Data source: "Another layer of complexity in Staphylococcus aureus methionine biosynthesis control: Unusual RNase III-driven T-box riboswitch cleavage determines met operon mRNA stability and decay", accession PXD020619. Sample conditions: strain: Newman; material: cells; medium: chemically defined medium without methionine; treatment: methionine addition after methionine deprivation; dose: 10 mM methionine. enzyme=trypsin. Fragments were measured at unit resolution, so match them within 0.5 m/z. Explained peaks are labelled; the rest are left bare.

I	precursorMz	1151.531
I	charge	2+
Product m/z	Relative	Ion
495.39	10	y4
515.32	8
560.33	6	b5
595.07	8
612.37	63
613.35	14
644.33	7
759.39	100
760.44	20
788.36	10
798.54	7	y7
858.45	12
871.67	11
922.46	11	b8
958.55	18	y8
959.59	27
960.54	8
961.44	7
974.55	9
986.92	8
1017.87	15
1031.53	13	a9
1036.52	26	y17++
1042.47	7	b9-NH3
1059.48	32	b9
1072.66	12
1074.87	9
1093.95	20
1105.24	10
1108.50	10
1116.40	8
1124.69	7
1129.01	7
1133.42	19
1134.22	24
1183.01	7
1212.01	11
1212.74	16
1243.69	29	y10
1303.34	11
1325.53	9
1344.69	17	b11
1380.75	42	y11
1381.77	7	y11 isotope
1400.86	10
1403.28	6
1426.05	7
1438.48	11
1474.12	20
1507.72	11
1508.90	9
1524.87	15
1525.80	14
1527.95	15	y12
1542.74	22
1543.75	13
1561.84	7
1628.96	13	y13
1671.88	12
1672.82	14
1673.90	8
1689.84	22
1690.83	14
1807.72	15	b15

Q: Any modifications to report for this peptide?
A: Yes, the peptide is modified: carbamidomethylation on C12 and a heavy SILAC label on K19.

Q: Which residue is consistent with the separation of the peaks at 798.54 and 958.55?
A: The gap comes to 160.01. The residue that fits is cysteine (C) with carbamidomethylation, residue mass 160.03.

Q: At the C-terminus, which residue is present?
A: Lysine, written K.

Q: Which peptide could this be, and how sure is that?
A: DDSLENTFHVWC[Carbamidomethyl]TSDNLLK[Label:13C(6)15N(2)] [99%]

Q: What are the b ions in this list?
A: b5, b8, b9, b11 and b15.

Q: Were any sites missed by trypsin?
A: Missed cleavages: none.